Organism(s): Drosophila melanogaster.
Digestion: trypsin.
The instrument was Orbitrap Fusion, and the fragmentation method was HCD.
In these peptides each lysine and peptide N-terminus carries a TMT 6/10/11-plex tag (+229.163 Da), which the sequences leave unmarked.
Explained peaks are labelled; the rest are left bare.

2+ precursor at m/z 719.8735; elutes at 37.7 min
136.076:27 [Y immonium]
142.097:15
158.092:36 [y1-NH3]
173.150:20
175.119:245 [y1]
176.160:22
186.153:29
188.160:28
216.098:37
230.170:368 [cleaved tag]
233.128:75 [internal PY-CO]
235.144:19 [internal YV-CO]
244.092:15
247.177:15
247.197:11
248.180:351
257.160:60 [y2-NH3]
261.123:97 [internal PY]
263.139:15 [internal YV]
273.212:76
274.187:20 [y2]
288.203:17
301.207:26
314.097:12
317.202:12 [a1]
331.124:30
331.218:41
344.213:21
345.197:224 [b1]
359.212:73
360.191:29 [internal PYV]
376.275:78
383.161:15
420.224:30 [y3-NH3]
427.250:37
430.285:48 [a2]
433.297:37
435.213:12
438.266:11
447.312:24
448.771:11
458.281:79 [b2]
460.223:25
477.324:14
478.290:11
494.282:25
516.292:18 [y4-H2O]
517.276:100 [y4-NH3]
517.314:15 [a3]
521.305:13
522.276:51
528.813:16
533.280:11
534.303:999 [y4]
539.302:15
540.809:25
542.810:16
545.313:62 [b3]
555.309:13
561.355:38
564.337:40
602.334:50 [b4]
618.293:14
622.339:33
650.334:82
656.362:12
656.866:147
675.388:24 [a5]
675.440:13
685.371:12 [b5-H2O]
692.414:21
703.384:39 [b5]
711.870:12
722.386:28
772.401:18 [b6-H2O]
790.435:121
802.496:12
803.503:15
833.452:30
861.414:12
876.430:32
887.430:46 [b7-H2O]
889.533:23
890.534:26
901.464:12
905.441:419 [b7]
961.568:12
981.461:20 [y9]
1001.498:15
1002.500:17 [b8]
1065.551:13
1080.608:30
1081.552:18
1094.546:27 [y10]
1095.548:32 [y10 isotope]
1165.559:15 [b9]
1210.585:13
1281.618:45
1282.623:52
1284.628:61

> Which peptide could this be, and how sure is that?
DLSGTSDPYVR
How sure: 0.99

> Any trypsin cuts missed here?
Missed sites: 0.

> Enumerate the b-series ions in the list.
b1, b2, b3, b4, b5, b7, b8 and b9.

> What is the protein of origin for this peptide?
Synaptotagmin 7, isoform A (Syt7, Q9V4C4), residues 178 to 188.

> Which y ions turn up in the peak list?
y1, y2, y4, y9 and y10.